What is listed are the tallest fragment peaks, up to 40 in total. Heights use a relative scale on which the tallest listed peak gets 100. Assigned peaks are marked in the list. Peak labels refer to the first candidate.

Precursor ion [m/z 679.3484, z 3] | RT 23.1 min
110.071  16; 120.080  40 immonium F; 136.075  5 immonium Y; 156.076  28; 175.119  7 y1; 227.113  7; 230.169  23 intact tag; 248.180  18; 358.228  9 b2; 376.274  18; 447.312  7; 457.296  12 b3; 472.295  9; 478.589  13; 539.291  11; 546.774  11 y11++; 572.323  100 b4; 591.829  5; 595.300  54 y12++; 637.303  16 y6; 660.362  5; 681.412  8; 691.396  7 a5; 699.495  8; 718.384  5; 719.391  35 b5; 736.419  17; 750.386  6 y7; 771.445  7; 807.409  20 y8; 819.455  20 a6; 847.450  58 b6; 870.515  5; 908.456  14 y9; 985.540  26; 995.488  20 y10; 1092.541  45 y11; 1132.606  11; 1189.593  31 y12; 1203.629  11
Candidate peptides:
1. (tmt)-GAVDFQPPSTGLGNYAGR | 0.99
Elemental formula: C87[13C]4H139N24[15N]O28; Calculated mass: 2035.0326 Da; Cleavages seen: 12 of 17; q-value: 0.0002; Species: Chaetomium thermophilum

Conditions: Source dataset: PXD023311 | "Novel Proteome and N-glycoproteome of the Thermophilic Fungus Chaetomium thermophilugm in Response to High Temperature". Organism of origin: Thermochaetoides thermophila. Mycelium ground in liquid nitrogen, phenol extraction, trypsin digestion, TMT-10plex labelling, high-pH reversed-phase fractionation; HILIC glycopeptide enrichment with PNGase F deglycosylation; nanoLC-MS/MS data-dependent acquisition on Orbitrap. Sample details: strain: CGMCC 3.17990; material: mycelium; medium: CCM medium; time: 3 days growth; temperature: 30, 50 and 55 °C mixed in one TMT set; fraction: 10. Digest: trypsin. Which instrument and fragmentation? Q Exactive Plus and HCD.